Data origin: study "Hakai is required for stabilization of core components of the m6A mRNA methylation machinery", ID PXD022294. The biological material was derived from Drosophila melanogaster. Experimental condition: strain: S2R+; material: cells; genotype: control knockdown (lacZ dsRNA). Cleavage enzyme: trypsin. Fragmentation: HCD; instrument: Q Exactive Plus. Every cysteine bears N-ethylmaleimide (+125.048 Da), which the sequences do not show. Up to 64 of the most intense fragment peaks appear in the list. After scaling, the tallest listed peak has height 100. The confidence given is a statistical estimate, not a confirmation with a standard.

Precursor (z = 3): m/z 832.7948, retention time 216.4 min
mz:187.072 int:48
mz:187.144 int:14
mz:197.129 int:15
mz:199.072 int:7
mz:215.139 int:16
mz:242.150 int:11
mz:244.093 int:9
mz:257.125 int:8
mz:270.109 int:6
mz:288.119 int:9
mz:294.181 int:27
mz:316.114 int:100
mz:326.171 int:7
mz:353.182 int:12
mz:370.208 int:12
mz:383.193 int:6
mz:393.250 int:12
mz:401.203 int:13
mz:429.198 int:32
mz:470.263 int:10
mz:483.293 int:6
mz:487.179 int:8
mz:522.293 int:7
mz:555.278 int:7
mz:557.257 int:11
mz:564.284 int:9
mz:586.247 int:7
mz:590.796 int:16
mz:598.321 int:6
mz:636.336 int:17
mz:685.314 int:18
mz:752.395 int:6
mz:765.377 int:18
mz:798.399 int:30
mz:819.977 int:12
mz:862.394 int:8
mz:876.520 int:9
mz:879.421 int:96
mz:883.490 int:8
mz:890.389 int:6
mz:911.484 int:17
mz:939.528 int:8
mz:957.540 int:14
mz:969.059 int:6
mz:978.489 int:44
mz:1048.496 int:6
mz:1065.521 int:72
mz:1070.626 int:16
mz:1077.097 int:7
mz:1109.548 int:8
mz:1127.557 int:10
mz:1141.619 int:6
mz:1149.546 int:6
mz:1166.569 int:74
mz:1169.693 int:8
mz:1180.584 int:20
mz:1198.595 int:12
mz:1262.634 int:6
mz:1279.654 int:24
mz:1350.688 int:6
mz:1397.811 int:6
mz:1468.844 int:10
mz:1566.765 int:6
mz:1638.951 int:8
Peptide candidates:
1) LTETDGQIGIADLVLSAFLYTKK	0.90
PTMs: none | Formula: C114H186N26O36 | Precursor mass error: +4.1 ppm | Backbone bonds with an ion: 10 of 22 | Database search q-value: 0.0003 | Protein match: Protein hobbit (hob, Q9VZS7) | Species: Drosophila melanogaster | Neutral mass: 2495.363 Da
Annotation:
a2: 187.144
b2-H2O: 197.129
b2: 215.139
b3-H2O: 326.171
y4-NH3: 522.293
y15++: 819.977
y16++: 876.520
y8-H2O: 939.528
y8: 957.540
y18++: 969.059
y9: 1070.626
y20++: 1077.097
y21++: 1141.619
y10: 1169.693
y12: 1397.811
y13: 1468.844
y15: 1638.951